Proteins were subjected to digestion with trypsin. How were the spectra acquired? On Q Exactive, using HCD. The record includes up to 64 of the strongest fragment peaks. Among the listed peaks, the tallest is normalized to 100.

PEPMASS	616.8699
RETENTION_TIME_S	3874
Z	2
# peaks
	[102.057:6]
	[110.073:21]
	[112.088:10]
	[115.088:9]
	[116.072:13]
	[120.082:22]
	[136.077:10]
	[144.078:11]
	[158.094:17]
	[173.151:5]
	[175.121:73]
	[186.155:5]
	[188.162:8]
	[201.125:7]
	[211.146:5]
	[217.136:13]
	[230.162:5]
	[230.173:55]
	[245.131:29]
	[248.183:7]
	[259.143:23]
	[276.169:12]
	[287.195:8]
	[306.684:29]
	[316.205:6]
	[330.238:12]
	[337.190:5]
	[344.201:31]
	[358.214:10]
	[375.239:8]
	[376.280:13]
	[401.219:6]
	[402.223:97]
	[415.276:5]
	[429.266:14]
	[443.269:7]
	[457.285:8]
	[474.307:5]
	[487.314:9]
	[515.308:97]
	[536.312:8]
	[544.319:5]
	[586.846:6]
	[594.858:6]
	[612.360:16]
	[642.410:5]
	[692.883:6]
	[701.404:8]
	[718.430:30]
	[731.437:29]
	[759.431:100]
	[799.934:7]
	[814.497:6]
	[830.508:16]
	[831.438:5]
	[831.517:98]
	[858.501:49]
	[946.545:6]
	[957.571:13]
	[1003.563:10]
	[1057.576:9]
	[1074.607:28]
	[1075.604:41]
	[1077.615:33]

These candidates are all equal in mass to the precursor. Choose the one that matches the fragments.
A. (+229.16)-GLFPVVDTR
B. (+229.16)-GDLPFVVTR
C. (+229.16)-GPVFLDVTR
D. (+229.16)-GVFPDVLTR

Choice B, (+229.16)-GDLPFVVTR.

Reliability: almost certain
Annotated peaks:
112.088: R-NH3 immonium
120.082: F immonium
158.094: y1-NH3
175.121: y1
201.125: int. VT
211.146: int. LP
217.136: int. PF-CO
230.173: whole tag
245.131: int. PF
259.143: y2-NH3
276.169: y2
287.195: b1
344.201: int. PFV
358.214: y3-NH3
375.239: y3
402.223: b2
443.269: int. PFVV
457.285: y4-NH3
474.307: y4
487.314: a3
515.308: b3
544.319: int. PFVVT
612.360: b4
701.404: y6-NH3
718.430: y6
731.437: a5
759.431: b5
814.497: y7-NH3
830.508: a6
831.517: y7
858.501: b6
946.545: y8
957.571: b7